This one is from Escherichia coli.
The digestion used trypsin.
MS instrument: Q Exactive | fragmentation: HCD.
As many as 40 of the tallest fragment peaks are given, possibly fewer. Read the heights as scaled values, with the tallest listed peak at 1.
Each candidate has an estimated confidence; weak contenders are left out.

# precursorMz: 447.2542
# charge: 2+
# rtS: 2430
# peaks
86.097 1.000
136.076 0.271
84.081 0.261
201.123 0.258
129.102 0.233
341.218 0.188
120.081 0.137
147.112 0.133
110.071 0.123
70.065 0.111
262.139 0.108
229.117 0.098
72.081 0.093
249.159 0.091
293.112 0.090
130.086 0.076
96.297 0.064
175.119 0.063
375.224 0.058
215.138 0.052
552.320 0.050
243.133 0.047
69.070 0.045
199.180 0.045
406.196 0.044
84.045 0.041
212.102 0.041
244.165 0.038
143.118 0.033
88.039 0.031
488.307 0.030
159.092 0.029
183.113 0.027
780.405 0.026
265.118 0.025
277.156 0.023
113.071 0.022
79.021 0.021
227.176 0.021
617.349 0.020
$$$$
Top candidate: IYELLDK
Conf.: 99%
Alternative assignments: nothing close
PTMs: none
Chemical formula: C42H68N8O13
Monoisotopic mass: 892.4906 Da
Mass error: +3.6 ppm
Cleavages seen: 6 of 6
Protein's organism: Escherichia coli
Precursor neutral mass: 892.494 Da
Stretches of unproven order: none
Ion assignments: 84.045 [imm. E-H2O]; 84.081 [imm. K-NH3]; 86.097 [imm. L/I]; 88.039 [imm. D]; 129.102 [y1-H2O]; 130.086 [y1-NH3]; 136.076 [imm. Y]; 147.112 [y1]; 199.180 [int(LL-CO)]; 201.123 [int(LD-CO)]; 215.138 [int(EL-CO)]; 227.176 [int(LL)]; 229.117 [int(LD)]; 243.133 [int(EL)]; 249.159 [a2]; 262.139 [y2]; 265.118 [int(YE-CO)]; 277.156 [b2]; 293.112 [int(YE)]; 375.224 [y3]; 406.196 [b3]; 488.307 [y4]; 617.349 [y5]; 780.405 [y6]